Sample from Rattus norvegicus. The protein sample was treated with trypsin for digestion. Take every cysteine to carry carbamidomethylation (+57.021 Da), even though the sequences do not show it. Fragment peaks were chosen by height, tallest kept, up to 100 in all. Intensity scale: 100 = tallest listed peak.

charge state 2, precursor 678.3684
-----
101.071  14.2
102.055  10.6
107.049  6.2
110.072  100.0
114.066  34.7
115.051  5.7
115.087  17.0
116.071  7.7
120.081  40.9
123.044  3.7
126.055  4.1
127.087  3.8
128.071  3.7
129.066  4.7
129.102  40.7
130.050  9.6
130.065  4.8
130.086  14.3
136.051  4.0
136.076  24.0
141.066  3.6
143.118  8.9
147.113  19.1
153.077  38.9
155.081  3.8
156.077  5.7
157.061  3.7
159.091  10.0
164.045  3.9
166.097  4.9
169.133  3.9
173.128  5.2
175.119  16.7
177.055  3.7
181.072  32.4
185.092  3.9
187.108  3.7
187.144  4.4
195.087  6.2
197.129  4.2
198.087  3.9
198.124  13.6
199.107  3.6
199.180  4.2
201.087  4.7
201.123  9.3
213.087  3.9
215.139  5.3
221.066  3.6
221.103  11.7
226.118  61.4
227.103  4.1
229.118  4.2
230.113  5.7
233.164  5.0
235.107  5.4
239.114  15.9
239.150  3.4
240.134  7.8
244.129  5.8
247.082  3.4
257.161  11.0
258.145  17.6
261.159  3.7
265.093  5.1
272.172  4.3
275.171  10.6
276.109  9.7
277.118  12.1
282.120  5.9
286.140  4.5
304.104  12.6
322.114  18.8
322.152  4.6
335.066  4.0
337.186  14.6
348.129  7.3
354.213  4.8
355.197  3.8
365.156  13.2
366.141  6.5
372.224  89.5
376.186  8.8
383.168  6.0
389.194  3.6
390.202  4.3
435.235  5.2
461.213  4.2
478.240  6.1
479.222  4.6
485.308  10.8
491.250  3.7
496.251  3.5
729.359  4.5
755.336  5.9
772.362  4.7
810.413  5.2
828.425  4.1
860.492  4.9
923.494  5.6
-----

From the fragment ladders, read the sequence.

At charge 2+, a precursor m/z of 678.3684 gives a neutral mass of 1354.722 Da.

Series: y; read from: C-terminus; start: water plus a proton (19.018):
y1 147.113: +128.095 = K
y2 275.171: +128.058 = Q
y3 372.224: +97.053 = P
y4 485.308: +113.084 = L/I
y? 860.492: +375.184 = a gap, not read here
MH+ minus the last y ion: 495.24 = a gap, not read here

Stepping through the b ions from the N-terminus, beginning from a proton (1.007):
b1 181.072: +180.065 = H with the terminal +43.01
b2 282.120: +101.048 = T
b3 383.168: +101.048 = T
b4 496.251: +113.083 = L/I
b6 772.362: +276.111 = maybe E + F; order not shown

Given the precursor mass, the b ion at 772.362 and the y ion at 485.308 break bonds that are 99.07 apart: V

Partial sequence: (+43.01)-HTTL<gap 276.111>VLPQK. I and L are not distinguished.

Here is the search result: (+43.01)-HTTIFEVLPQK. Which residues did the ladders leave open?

276.111 = FE (calculated 276.111)
Peptide mass: 1354.725 Da (calculated).

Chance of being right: 0.85
Labelled peaks:
* 101.07 = imm(Q)
* 102.06 = imm(E)
* 110.07 = imm(H)
* 120.08 = imm(F)
* 129.10 = y1-H2O
* 130.09 = y1-NH3
* 147.11 = y1
* 153.08 = a1
* 181.07 = b1
* 257.16 = y2-H2O
* 258.15 = y2-NH3
* 275.17 = y2
* 282.12 = b2
* 354.21 = y3-H2O
* 355.20 = y3-NH3
* 365.16 = b3-H2O
* 372.22 = y3
* 376.19 = int FEV
* 383.17 = b3
* 390.20 = int IFE
* 478.24 = b4-H2O
* 485.31 = y4
* 491.25 = int TIFE
* 496.25 = b4
* 772.36 = b6
* 860.49 = y7